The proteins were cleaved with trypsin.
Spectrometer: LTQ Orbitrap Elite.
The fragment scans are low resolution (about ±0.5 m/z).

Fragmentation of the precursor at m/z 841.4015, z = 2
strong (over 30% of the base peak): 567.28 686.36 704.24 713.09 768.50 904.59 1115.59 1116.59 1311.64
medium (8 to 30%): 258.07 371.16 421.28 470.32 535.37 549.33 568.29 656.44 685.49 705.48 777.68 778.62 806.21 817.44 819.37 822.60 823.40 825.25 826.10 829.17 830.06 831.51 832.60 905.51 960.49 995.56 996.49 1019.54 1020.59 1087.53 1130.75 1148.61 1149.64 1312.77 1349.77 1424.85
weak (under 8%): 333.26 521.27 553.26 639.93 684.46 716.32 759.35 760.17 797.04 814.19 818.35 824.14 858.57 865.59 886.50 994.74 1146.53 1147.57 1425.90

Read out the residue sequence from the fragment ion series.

Since the precursor at m/z 841.4015 has charge 2+, its neutral mass is 1680.788 Da.

The y ladder begins at 19.018 (water plus a proton) and is read from the C-terminus:
y ion 333.26: +314.24 = possibly K/Q + W (order not shown)
y ion 470.32: +137.06 = H
y ion 567.28: +96.96 = P
y ion 704.24: +136.96 = H
y ion 817.44: +113.20 = L/I
y ion 904.59: +87.15 = S
y ion 1019.54: +114.95 = D
y ion 1148.61: +129.07 = E
y ion 1311.64: +163.03 = Y
y ion 1424.85: +113.21 = L/I
Last y ion to MH+: 256.95 = possibly A + W, or C(+57.02) + P, or E + K/Q, or R + T (order not shown)

Take a proton (1.007) as the start and read the b series from the N-terminus:
b2 258.07: +257.06 = possibly A + W, or C(+57.02) + P, or E + K/Q, or R + T (order not shown)
b3 371.16: +113.09 = L/I
b ion 865.59: +494.43 = a gap, left open
b ion 1115.59: +250.00 = possibly H + L/I, or S + Y (order not shown)
b ion 1349.77: +234.18 = possibly A + Y, or F + S, or H + P, or M(+15.99) + S (order not shown)
Last b ion to whole peptide (MH+, less water): 314.02 = possibly K/Q + W (order not shown)

Result: <257.06>LYEDSLHPH<314.24>, incomplete where a mass is shown. I and L are not distinguished.

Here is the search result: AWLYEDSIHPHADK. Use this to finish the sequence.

- AW: calculated 257.116, observed 257.06
- ADK: calculated 314.159, observed 314.24
Whole peptide: calculated 1680.790 Da, measured 1680.788.

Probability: 0.99
Matched peaks:
258.07: b2+
333.26: y3+
371.16: b3+
470.32: y4+
549.33: y5-H2O+
567.28: y5+
568.29: y5+ iso1
656.44: y11++
686.36: y6-H2O+
704.24: y6+
713.09: y12++
768.50: b13++
797.04: y13-H2O++
806.21: y13++
817.44: y7+
865.59: b7+
886.50: y8-H2O+
904.59: y8+
905.51: y8+ iso1
960.49: b8-H2O+
1019.54: y9+
1020.59: y9+ iso1
1087.53: a9+
1115.59: b9+
1116.59: b9+ iso1
1148.61: y10+
1149.64: y10+ iso1
1311.64: y11+
1312.77: y11+ iso1
1349.77: b11+
1424.85: y12+
1425.90: y12+ iso1